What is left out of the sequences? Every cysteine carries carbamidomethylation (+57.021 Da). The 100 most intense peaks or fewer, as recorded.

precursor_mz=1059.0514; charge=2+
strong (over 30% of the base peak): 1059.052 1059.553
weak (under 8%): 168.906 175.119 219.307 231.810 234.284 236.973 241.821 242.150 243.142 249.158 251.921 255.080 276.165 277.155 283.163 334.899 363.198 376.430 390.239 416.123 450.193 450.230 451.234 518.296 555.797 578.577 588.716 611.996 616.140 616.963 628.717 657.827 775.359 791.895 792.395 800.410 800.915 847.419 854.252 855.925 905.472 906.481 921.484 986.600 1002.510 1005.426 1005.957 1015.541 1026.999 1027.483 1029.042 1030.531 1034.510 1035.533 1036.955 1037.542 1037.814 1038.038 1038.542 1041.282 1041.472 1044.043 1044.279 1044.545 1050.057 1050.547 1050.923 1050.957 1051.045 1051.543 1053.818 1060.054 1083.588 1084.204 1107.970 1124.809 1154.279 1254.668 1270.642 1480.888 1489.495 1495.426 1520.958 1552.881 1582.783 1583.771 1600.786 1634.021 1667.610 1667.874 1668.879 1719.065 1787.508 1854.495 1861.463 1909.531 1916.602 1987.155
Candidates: {"IYIQPQSPREINIDSSTR": "99%"}
Chemical formula: C91H149N27O31
Precursor mass error: -1.4 ppm
Share of listed intensity explained: 97%
Backbone bonds with an ion: 10 of 17
Observed mass: 2116.088 Da
Fragment assignments: parent(2+)+i at 1059.55; parent(2+) at 1059.05; parent(2+)+2i at 1060.05; y4 at 450.23; parent-NH3(2+) at 1050.55; b14 at 1667.87; b14+i at 1668.88; parent-NH3(2+)+i at 1051.05; parent-H2O(2+) at 1050.06; y14-NH3 at 1582.78; b2 at 277.16; y14-NH3(2+)+i at 792.40; y14-NH3(2+) at 791.90; y4+i at 451.23; y14(2+) at 800.41; y1 at 175.12; y8 at 905.47; b3 at 390.24; parent-NH3(2+)+2i at 1051.54; y9 at 1034.51; internal IQ at 242.15; y11-NH3 at 1270.64; y14(2+)+i at 800.92; y7-NH3 at 775.36; b4 at 518.30; b9 at 1083.59; y3 at 363.20; y8+i at 906.48; y2 at 276.17; y17(2+) at 1002.51; a2 at 249.16; y15-NH3(2+) at 855.93

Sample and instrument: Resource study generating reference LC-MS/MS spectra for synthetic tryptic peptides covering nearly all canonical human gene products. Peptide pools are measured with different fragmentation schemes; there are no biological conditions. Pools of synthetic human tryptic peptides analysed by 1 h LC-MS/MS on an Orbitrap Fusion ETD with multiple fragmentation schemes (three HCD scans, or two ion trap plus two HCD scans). The sample: run type: standard. Fragmented by HCD. The sample consists of synthetic peptides.